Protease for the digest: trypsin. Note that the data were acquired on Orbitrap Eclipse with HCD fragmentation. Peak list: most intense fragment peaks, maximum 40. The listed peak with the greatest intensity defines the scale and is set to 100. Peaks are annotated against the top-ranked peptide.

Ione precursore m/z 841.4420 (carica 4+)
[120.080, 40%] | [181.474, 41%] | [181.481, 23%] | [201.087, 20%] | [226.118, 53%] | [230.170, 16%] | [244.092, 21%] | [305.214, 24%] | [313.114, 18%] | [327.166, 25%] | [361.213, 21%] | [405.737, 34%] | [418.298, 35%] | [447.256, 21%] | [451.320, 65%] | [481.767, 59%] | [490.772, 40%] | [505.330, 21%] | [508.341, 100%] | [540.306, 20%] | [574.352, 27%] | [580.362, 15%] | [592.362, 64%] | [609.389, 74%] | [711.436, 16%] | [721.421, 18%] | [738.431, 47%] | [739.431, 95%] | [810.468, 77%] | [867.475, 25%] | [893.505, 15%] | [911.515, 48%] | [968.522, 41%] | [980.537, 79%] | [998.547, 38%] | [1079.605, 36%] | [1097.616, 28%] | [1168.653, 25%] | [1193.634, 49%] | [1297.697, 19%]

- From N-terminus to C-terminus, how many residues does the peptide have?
  27 residues.

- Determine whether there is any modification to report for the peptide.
  Yes. Present: a TMTpro tag on the N-terminus and a TMTpro tag on K27.

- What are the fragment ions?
  y2 508.34
b4 739.43
b7-H2O 980.54
b5 810.47
y3 609.39
y1 451.32
b3 592.36
internal-PQ 226.12
y8 1193.63
b6 911.52
y4 738.43
y6 968.52
imm F 120.08
b7 998.55
b8-H2O 1079.61
b1 418.30
b8 1097.62
b3-H2O 574.35
internal-PQT 327.17
b9 1168.65
y5 867.48
whole tag 305.21
internal-DQ 244.09
b2 505.33
internal-AE 201.09
b10 1297.70
b4-H2O 721.42
a4 711.44
b6-H2O 893.51

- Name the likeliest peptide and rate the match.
  [+304.2071]-LSSFATSVAEDQSVASLTAPQTEETGK[+304.2071], probability 99%